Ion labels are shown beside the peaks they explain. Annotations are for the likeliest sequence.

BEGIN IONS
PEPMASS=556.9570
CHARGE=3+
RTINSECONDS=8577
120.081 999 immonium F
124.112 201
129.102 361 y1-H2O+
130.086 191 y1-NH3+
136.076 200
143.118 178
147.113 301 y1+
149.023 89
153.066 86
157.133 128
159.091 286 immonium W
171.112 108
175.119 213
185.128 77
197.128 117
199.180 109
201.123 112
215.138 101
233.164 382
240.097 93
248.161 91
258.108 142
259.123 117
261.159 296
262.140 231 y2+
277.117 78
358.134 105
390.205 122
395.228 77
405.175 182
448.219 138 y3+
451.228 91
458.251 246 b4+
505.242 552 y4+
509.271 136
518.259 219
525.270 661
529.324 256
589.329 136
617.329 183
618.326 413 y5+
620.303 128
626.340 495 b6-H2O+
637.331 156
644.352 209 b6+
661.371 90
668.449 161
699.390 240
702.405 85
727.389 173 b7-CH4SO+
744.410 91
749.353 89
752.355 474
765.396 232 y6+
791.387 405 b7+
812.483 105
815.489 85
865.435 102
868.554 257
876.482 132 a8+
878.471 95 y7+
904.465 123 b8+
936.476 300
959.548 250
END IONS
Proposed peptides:
1. RPFGVSM[Oxidation]LFIGWDK (0.99)
Mods: oxidation on M7
Molecular formula: C79H117N19O19S
Mass error: -0.1 ppm
Intensity explained: 42%
Bonds covered: 9 of 13
Measured neutral mass: 1667.849 Da
Residues the ladder does not order: R1-G4, V5-S6

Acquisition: Species of origin: Schistosoma mansoni. Experimental condition: material: male posterior third (back end); time: adult, 45 days after mouse infection; sex: male. Proteolysis was carried out with trypsin.